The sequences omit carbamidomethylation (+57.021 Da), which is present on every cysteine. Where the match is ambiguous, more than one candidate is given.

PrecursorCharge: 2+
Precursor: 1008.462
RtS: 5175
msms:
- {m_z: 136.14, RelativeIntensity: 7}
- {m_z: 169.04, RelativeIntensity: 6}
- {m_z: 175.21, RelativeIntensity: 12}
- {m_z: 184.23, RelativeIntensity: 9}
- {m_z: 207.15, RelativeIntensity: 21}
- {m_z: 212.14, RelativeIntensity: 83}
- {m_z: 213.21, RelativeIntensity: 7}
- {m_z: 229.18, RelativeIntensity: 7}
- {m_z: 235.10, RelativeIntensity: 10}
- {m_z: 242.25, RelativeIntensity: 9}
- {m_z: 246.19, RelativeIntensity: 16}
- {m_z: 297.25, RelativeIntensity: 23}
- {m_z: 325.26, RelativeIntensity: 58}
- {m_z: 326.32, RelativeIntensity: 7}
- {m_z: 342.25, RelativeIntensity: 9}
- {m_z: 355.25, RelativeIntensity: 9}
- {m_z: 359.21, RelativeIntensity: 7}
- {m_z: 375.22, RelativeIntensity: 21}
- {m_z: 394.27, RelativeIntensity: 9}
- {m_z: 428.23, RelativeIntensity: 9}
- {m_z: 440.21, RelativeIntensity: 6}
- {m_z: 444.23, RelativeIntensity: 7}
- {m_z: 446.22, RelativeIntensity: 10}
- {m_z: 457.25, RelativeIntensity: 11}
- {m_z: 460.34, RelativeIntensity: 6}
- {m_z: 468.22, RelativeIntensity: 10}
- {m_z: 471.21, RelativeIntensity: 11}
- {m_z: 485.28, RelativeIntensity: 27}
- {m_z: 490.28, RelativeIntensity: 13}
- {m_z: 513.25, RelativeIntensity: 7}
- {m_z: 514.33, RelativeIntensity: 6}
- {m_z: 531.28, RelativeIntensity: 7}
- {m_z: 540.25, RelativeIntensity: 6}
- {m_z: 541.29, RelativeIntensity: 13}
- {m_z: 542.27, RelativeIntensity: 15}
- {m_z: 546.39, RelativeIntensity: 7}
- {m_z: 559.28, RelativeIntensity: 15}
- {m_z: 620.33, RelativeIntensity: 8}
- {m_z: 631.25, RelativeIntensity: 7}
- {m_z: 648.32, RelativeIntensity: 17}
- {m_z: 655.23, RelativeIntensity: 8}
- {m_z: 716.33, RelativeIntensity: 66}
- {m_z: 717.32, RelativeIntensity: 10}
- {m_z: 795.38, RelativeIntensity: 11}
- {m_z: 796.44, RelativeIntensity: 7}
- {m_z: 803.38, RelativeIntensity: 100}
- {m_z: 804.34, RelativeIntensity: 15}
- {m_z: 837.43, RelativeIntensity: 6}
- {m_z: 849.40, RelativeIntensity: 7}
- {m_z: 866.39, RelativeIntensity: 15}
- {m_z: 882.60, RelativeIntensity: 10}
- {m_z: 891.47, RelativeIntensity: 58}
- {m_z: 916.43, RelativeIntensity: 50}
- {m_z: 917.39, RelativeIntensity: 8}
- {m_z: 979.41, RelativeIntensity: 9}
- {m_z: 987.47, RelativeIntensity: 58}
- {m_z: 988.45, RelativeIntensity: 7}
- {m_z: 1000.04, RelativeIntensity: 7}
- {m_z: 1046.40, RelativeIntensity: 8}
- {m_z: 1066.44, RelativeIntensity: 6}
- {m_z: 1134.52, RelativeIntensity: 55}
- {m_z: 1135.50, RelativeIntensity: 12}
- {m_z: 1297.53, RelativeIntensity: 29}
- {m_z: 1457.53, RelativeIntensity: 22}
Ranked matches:
1) SFPNICYFALSPEDEAR [firm]
Mods: only the fixed ones | Monoisotopic mass: 2014.9095 Da | Intensity explained: 61% | Bond coverage: 13 of 16 | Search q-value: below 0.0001 | Residues whose order the peaks leave open: S1-F2, P3-N4, P12-E13
Interpreted peaks:
136.14 imm(Y)
175.21 y1
207.15 a2
229.18 y2-NH3
235.10 b2
246.19 y2
375.22 y3
428.23 b4-H2O
446.22 b4
485.28 y9-H2O²⁺
490.28 y4
531.28 a5
541.29 b5-H2O
542.27 b5-NH3
559.28 b5
716.33 y6
717.32 y6 13C
803.38 y7
804.34 y7 13C
891.47 y15²⁺
916.43 y8
917.39 y8 13C
987.47 y9
988.45 y9 13C
1134.52 y10
1135.50 y10 13C
1297.53 y11
1457.53 y12

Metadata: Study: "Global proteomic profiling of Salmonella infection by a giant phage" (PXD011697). Taxon: Salmonella phage SPN3US. Sample details: material: cells; medium: M9CA medium with glucose. The protease used was trypsin. MS/MS acquired on Orbitrap Fusion Lumos. Fragment m/z values are accurate only to about 0.5.